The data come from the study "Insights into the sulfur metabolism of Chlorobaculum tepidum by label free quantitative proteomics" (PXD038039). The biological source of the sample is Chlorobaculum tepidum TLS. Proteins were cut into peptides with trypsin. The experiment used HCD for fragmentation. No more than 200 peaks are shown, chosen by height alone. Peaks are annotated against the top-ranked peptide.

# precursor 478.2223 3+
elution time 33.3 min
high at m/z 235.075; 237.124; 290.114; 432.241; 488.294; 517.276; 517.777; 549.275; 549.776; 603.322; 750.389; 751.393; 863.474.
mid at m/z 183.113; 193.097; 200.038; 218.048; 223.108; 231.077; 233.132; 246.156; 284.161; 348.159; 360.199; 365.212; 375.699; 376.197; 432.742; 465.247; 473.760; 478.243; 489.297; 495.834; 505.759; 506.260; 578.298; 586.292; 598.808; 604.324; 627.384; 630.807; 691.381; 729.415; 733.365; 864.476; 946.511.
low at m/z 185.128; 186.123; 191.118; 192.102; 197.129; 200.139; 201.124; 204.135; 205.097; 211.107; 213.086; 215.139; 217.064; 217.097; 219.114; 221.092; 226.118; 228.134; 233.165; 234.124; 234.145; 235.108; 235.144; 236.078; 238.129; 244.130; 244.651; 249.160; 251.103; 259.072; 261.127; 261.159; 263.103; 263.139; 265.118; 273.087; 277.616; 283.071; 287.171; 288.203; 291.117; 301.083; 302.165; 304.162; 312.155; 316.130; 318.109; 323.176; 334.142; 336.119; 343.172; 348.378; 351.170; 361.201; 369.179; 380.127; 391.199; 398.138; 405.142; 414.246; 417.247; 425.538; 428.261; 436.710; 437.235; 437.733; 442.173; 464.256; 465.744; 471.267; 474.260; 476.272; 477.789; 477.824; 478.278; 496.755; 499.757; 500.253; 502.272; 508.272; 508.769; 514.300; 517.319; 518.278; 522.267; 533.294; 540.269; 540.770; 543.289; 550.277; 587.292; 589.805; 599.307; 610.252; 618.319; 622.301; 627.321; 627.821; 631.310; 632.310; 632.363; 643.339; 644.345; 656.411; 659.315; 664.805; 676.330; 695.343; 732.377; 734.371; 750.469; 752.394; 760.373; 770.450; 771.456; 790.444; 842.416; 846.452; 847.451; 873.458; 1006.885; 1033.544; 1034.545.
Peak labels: 246.156 is y2, 360.199 is y3, 488.294 is y4, 244.651 is y4²⁺, 603.322 is y5, 302.165 is y5²⁺, 750.389 is y6, 375.699 is y6²⁺, 863.474 is y7, 432.241 is y7²⁺, 505.759 is y8²⁺, 549.275 is y9²⁺, 630.807 is y10²⁺, 659.315 is y11²⁺, 336.119 is b3, 343.172 is y3-NH3, 471.267 is y4-NH3, 586.292 is y5-NH3, 732.377 is y6-H2O, 733.365 is y6-NH3, 846.452 is y7-NH3, 946.511 is y8-CH4SO, 473.760 is y8-CH4SO²⁺, 496.755 is y8-H2O²⁺, 1033.544 is y9-CH4SO, 517.276 is y9-CH4SO²⁺, 540.269 is y9-H2O²⁺, 598.808 is y10-CH4SO²⁺, 627.321 is y11-CH4SO²⁺, 318.109 is b3-H2O, 405.142 is b4-H2O, 193.097 is internal GY-CO, 217.064 is internal SM[Oxidation]-H2O, 221.092 is internal GY, 223.108 is internal YS-CO, 233.132 is internal M[Oxidation]I-CO, 233.165 is internal IF-CO, 235.075 is internal SM[Oxidation], 235.108 is internal FD-CO, 244.130 is internal DK, 251.103 is internal YS, 261.127 is internal M[Oxidation]I, 261.159 is internal IF, 263.103 is internal FD, 348.159 is internal SM[Oxidation]I, 380.127 is internal YSM[Oxidation]-H2O, 391.199 is internal FDK, 398.138 is internal YSM[Oxidation], 236.078 is internal SM[Oxidation] M+1, 361.201 is y3 M+1, 376.197 is y6²⁺ M+1, 432.742 is y7²⁺ M+1, 474.260 is y8-CH4SO²⁺ M+1, 489.297 is y4 M+1, 506.260 is y8²⁺ M+1, 517.777 is y9-CH4SO²⁺ M+1, 518.278 is y9-CH4SO²⁺ M+2, 540.770 is y9-H2O²⁺ M+1, 549.776 is y9²⁺ M+1, 550.277 is y9²⁺ M+2, 587.292 is y5-NH3 M+1, 599.307 is y10-CH4SO²⁺ M+1, 604.324 is y5 M+1, 627.821 is y11-CH4SO²⁺ M+1, 631.310 is y10²⁺ M+1, 734.371 is y6-NH3 M+1, 751.393 is y6 M+1, 752.394 is y6 M+2, 847.451 is y7-NH3 M+1, 864.476 is y7 M+1, 1034.545 is y9-CH4SO M+1
Rank 1: DGYSM[Oxidation]IFDKNAR [99%]
Explained intensity: 69%
Backbone bonds with an ion: 10 of 11
Species: Chlorobaculum tepidum
Precursor neutral mass: 1431.645 Da
Residues whose order the peaks leave open: A11-R12